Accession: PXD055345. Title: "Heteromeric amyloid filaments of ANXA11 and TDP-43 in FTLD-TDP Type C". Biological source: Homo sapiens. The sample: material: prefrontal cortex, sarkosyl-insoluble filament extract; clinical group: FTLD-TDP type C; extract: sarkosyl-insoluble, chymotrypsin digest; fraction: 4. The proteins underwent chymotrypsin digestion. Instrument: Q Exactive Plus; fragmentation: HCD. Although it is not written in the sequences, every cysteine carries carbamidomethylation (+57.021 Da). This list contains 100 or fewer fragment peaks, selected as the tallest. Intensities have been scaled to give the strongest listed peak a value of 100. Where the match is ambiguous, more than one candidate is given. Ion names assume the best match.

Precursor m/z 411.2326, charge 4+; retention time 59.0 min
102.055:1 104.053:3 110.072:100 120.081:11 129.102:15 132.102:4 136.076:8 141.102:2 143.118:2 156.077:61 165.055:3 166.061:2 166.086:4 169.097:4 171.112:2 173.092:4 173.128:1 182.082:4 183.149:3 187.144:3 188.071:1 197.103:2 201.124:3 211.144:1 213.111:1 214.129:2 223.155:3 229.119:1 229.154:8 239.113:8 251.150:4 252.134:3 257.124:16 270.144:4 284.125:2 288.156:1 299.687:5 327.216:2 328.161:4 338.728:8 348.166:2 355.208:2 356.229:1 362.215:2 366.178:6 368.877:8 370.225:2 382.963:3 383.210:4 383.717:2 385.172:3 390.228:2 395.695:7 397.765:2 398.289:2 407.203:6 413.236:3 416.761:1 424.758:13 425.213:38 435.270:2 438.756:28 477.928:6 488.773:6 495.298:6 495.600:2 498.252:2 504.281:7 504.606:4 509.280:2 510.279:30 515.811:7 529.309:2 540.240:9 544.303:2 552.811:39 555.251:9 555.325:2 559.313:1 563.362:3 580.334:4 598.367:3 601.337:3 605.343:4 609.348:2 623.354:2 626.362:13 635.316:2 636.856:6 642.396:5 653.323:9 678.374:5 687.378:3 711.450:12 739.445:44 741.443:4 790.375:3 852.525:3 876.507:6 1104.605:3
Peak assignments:
* 156.077 = y1 +H
* 257.124 = y2 +T
* 328.161 = y3 +A
* 425.213 = y4 +P
* 213.111 = y4^2+
* 540.240 = y5 +D
* 653.323 = y6 +I
* 790.375 = y7 +H
* 395.695 = y7^2+
* 477.928 = y13^3+
* 510.279 = y14^3+ +P
* 382.963 = y14^4+
* 211.144 = b2 +LP
* 739.445 = b7
* 370.225 = b7^2+
* 852.525 = b8 +I
* 495.298 = b9^2+ +H
* 609.348 = b11^2+ +ID
* 239.113 = y2-H2O
* 407.203 = y4-H2O
* 635.316 = y6-H2O
* 183.149 = a2
* 711.450 = a7
* 141.102 = internal PA-CO
* 169.097 = internal PA
* 173.092 = internal TA
* 173.128 = internal VT-CO
* 201.124 = internal VT
* 223.155 = internal IH-CO
* 229.119 = internal ID
* 251.150 = internal IH
* 252.134 = internal PAT-H2O
* 270.144 = internal PAT
* 284.125 = internal DPA
* 355.208 = internal PTR
* 366.178 = internal HID
* 385.172 = internal DPAT
* 435.270 = internal AIHI
* 555.325 = internal PTRVT
* 626.362 = internal PTRVTA
* 110.072 = H immonium
* 383.210 = y14^4+ isotope
Matches:
1. LPTRVTAIHIDPATH, probability 99%
PTMs: none
Matched intensity: 60%
Bond coverage: 10 of 14
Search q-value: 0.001
Organism: Homo sapiens
Neutral mass: 1640.901 Da
Cleavage: one end was not made by the enzyme